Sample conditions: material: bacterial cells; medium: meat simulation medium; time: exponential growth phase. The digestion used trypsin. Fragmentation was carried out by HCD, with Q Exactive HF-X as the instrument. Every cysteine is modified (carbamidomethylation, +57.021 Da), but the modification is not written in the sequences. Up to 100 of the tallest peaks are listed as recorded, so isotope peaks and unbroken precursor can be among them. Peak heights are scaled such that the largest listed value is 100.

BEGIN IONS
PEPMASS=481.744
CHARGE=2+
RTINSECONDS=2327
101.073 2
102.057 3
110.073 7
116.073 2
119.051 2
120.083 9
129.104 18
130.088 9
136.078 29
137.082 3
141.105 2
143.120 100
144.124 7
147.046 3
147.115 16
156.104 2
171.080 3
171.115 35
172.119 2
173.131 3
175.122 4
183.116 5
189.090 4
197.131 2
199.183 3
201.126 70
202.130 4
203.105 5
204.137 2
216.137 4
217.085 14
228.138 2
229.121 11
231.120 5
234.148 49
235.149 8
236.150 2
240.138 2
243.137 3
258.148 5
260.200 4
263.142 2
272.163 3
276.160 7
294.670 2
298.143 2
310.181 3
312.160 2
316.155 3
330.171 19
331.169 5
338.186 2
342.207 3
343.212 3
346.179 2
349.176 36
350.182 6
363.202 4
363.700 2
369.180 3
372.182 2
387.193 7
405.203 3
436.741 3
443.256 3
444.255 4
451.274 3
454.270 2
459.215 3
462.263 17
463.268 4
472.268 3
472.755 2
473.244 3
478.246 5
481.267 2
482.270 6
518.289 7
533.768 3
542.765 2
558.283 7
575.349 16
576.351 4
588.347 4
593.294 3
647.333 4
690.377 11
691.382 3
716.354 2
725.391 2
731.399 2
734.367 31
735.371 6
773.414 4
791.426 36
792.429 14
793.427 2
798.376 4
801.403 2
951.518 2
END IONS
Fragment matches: 147.115 (y1+), 276.160 (y2+), 405.203 (y3+), 518.289 (y4+), 647.333 (y5+), 734.367 (y6+), 229.121 (b2+), 316.155 (b3+), 558.283 (b5+), 129.104 (y1-H2O+), 130.088 (y1-NH3+), 258.148 (y2-H2O+), 387.193 (y3-H2O+), 716.354 (y6-H2O+), 298.143 (b3-H2O+), 201.126 (a2+), 312.160 (internal-LSE-H2O), 330.171 (internal-LSE), 372.182 (internal-ELE), 443.256 (internal-LSEL), 459.215 (internal-SELE), 102.057 (imm E), 202.130 (a2+ isotope), 735.371 (y6+ isotope)
Top hit: DLSELEEK (99%)
Calculated monoisotopic mass: 961.4604 Da | Share of listed intensity explained: 30% | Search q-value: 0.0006 | Neutral mass: 961.473 Da